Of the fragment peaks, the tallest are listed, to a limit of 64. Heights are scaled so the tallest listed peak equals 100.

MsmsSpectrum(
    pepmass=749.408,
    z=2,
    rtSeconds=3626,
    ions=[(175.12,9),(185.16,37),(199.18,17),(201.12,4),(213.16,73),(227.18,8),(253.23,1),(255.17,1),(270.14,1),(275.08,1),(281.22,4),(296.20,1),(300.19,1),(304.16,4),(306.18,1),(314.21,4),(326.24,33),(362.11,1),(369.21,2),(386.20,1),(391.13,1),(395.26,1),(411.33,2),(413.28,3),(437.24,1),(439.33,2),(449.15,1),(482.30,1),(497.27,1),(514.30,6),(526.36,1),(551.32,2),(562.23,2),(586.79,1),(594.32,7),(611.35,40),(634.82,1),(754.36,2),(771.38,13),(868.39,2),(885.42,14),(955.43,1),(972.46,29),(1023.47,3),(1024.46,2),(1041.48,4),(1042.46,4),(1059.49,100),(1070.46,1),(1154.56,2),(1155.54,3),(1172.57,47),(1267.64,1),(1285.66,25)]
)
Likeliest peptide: LVIISSNC(+57.02)PPLER (prob. 99%)
Modifications: carbamidomethylation on C8; Elemental formula: C65H112N18O20S; Intensity explained: 95%; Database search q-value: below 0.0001; Precursor neutral mass: 1496.801 Da; Residues whose order the peaks leave open: L1-V2, P10-L11
Identified fragments:
175.12,y1
304.16,y2
514.30,y4
611.35,y5
771.38,y6
386.20,y6²⁺
885.42,y7
972.46,y8
1059.49,y9
1172.57,y10
586.79,y10²⁺
1285.66,y11
213.16,b2
326.24,b3
439.33,b4
526.36,b5
497.27,y4-NH3
594.32,y5-NH3
754.36,y6-NH3
868.39,y7-NH3
955.43,y8-NH3
1041.48,y9-H2O
1042.46,y9-NH3
1154.56,y10-H2O
1155.54,y10-NH3
1267.64,y11-H2O
634.82,y11-NH3²⁺
185.16,a2
411.33,a4
199.18,internal II-CO
201.12,internal IS
227.18,internal II
275.08,internal NC(+57.02)
296.20,internal IIS-H2O
314.21,internal IIS
362.11,internal SNC(+57.02)
413.28,internal VIIS
437.24,internal PPLE
449.15,internal SSNC(+57.02)

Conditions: The sample was sourced from Entamoeba histolytica HM-1:IMSS. Conditions of this sample: strain: HM-1:IMSS; material: trophozoites; genotype: HA-EhRacM overexpression; treatment: DSP crosslinking; medium: BIS medium; extract: anti-HA co-immunoprecipitation eluate. The digesting enzyme was trypsin. For these measurements the instrument was Orbitrap Fusion Lumos.